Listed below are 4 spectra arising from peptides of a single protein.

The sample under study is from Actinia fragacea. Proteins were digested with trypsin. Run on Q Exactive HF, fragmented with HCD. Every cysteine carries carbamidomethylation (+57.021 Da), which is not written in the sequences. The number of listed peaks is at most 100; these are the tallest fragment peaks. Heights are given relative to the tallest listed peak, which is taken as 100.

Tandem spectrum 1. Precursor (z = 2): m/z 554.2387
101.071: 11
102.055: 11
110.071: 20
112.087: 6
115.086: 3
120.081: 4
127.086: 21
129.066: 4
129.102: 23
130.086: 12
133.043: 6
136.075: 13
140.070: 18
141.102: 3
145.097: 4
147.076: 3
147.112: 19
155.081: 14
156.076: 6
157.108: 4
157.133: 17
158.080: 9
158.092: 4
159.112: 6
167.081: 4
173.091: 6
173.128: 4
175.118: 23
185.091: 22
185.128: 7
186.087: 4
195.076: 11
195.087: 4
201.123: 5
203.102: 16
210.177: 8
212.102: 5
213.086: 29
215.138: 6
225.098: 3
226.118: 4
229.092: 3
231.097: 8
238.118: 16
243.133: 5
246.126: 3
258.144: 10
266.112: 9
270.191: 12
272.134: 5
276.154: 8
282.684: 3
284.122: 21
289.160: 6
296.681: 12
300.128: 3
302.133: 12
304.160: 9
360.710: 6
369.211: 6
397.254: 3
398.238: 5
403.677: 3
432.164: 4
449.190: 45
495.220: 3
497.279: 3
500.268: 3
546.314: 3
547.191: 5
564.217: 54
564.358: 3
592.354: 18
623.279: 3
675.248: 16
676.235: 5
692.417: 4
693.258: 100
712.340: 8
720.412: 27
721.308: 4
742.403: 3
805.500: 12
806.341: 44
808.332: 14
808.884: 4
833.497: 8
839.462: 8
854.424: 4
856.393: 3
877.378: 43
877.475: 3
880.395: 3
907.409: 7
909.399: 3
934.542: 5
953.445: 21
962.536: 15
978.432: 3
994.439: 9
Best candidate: ETALEDCNR (very strong)
Assignments: a1 (102.055), immonium R-NH3 (112.087), immonium C(cam) (133.043), int. TA-CO (145.097), int. TA-H2O (155.081), y1-H2O (157.108), int. AL-CO (157.133), y1-NH3 (158.092), int. TA (173.091), y1 (175.118), int. AL (185.128), a2 (203.102), b2-H2O (213.086), int. LE-CO (215.138), b2 (231.097), int. LE (243.133), y2-NH3 (272.134), b3-H2O (284.122), y2 (289.160), b3 (302.133), y6++ (403.677), y3-NH3 (432.164), y3 (449.190), y4-NH3 (547.191), y4 (564.217), y5-H2O (675.248), y5-NH3 (676.235), y5 (693.258), y6 (806.341), y7 (877.378), y8 (978.432)

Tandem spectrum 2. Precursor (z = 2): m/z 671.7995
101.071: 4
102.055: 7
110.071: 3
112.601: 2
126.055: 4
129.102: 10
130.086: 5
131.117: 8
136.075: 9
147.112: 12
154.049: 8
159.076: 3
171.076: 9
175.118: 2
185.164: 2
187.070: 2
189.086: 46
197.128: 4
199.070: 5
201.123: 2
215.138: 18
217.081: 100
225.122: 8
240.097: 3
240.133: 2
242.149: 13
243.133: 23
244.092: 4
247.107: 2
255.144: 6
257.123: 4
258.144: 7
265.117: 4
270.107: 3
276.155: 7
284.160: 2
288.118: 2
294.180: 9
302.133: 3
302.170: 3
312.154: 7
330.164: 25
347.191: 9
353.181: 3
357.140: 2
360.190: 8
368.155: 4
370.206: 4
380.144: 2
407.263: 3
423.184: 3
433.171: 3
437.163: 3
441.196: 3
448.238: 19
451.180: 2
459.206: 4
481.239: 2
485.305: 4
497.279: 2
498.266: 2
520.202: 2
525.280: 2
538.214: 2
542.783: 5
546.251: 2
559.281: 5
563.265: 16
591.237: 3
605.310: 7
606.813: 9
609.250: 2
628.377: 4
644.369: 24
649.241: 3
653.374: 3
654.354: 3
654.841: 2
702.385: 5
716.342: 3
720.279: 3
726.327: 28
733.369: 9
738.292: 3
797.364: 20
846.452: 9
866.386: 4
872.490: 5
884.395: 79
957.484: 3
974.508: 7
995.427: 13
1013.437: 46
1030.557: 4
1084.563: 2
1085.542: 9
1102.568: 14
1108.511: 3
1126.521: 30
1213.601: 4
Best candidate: SELESAYDTAEK (very strong)
Assignments: immonium E (102.055), y1-H2O (129.102), y1-NH3 (130.086), immonium Y (136.075), y1 (147.112), int. SA (159.076), a2 (189.086), b2-H2O (199.070), int. EL-CO (215.138), b2 (217.081), int. EL-H2O (225.122), int. EL (243.133), y2-H2O (258.144), int. ESA-H2O (270.107), y2 (276.155), int. ESA (288.118), int. TAE (302.133), a3 (302.170), b3-H2O (312.154), b3 (330.164), y3 (347.191), int. YDT (380.144), int. SAYD (437.163), b4-H2O (441.196), y4 (448.238), int. ESAY (451.180), b4 (459.206), y5 (563.265), y6 (726.327), y7 (797.364), y8-H2O (866.386), y8 (884.395), y9-H2O (995.427), y9 (1013.437), y10-H2O (1108.511), y10 (1126.521)

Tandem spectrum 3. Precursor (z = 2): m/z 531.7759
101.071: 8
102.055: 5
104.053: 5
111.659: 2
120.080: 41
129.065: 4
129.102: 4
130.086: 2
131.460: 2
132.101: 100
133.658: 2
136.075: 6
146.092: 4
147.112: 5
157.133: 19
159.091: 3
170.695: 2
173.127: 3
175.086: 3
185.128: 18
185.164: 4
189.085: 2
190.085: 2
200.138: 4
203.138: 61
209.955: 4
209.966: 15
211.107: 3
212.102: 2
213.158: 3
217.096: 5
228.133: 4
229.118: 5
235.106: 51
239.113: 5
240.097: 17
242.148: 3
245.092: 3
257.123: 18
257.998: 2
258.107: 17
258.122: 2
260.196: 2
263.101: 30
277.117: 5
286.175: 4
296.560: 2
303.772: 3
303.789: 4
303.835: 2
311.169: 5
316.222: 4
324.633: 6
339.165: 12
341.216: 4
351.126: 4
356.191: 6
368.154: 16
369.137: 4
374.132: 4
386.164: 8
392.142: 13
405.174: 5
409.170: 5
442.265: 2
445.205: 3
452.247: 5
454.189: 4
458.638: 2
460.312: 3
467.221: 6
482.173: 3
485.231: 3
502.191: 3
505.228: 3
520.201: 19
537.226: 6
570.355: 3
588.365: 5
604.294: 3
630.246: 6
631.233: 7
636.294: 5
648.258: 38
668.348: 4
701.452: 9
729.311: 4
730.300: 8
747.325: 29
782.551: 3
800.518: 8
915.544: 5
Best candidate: DFEQQVLAL (very strong)
Assignments: immonium Q (101.071), immonium E (102.055), immonium F (120.080), y1 (132.101), y2-H2O (185.128), int. VL-CO (185.164), int. QV-CO (200.138), y2 (203.138), int. VL (213.158), int. QV (228.133), a2 (235.106), int. EQ-H2O (240.097), b2-H2O (245.092), int. QQ (257.123), int. EQ (258.107), b2 (263.101), int. FE (277.117), y3 (316.222), int. QVL (341.216), int. QQV (356.191), int. EQQ-H2O (368.154), b3-H2O (374.132), int. EQQ (386.164), b3 (392.142), int. FEQ (405.174), int. EQQV (485.231), b4-H2O (502.191), b4 (520.201), b5-H2O (630.246), b5-NH3 (631.233), b5 (648.258), b6-H2O (729.311), b6-NH3 (730.300), b6 (747.325)

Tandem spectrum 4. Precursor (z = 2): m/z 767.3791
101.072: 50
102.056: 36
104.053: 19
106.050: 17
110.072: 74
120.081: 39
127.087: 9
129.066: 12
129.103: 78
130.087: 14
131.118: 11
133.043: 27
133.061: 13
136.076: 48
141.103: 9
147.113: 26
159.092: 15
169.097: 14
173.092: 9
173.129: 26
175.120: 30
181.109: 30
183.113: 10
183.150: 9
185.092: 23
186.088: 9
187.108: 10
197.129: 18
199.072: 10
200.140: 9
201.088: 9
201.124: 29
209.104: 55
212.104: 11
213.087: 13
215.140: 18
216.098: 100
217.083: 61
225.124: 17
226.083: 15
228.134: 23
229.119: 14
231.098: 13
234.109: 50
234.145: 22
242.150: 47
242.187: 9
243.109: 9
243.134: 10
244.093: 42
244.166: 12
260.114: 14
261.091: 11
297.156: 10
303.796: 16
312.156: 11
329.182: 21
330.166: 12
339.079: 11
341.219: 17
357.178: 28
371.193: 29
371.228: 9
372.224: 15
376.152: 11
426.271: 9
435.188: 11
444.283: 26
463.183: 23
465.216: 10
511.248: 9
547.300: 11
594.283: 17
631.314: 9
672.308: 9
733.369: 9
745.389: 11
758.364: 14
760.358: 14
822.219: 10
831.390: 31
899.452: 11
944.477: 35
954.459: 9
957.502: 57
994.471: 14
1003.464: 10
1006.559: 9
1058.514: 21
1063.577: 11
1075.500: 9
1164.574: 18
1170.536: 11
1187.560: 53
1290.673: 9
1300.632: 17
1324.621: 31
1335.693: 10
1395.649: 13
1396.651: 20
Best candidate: IKEMEEALNELQS (very strong)
Assignments: immonium Q (101.072), immonium E (102.056), immonium M (104.053), y1 (106.050), y2-H2O (216.098), y2-NH3 (217.083), y2 (234.109), b2 (242.187), y3-H2O (329.182), y3-NH3 (330.166), int. LNE (357.178), int. ELQ (371.193), b3 (371.228), b10++ (594.283), b5 (631.314), p-H2O++ (758.364), b6 (760.358), b7 (831.390), b8 (944.477), b9 (1058.514), b10-NH3 (1170.536), b10 (1187.560), b11 (1300.632)

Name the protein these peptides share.
Major antigen-like (LOC116302485, A0A6P8ILG1, Actinia tenebrosa).